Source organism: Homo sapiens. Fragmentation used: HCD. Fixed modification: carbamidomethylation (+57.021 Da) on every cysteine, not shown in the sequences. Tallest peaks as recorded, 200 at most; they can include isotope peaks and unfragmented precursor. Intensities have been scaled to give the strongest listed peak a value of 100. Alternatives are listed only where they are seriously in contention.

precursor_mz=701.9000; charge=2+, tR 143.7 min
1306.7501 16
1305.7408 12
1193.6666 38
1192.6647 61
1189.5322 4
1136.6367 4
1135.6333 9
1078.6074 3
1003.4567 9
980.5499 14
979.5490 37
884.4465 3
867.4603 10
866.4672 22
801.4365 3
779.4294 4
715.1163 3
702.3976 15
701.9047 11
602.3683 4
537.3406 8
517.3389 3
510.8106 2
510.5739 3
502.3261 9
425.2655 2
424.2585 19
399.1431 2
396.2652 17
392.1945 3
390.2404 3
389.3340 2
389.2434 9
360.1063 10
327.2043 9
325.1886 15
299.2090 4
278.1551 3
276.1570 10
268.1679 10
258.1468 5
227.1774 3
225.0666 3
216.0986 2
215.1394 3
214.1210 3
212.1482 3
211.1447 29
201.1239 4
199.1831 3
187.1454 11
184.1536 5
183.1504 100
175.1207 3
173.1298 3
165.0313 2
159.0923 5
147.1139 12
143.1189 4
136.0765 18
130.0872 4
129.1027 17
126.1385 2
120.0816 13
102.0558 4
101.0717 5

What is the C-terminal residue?
K (lysine).

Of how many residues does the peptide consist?
Length: 13 residues.

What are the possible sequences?
PLGGVISNYLLEK [90%]

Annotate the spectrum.
imm. E 102.06, y1-H2O 129.10, y1-NH3 130.09, imm. Y 136.08, y1 147.11, internal IS-CO 173.13, a2 183.15, a2 13C 184.15, internal LL-CO 199.18, internal IS 201.12, b2 211.14, b2 13C 212.15, internal GGV 214.12, internal LL 227.18, y2-H2O 258.15, b3 268.17, y2 276.16, b4 325.19, internal LGGV 327.20, y3 389.24, internal YLL 390.24, a5 396.27, b5 424.26, b5 13C 425.27, y4 502.33, b6 537.34, parent^2 701.90, y6 779.43, y7 866.47, b9-NH3 884.45, y8 979.55, y8 13C 980.55, y9 1078.61, y10 1135.63, y10 13C 1136.64, y11 1192.66, y11 13C 1193.67, y12 1305.74, y12 13C 1306.75

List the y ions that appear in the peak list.
y1, y2, y3, y4, y6, y7, y8, y9, y10, y11 and y12.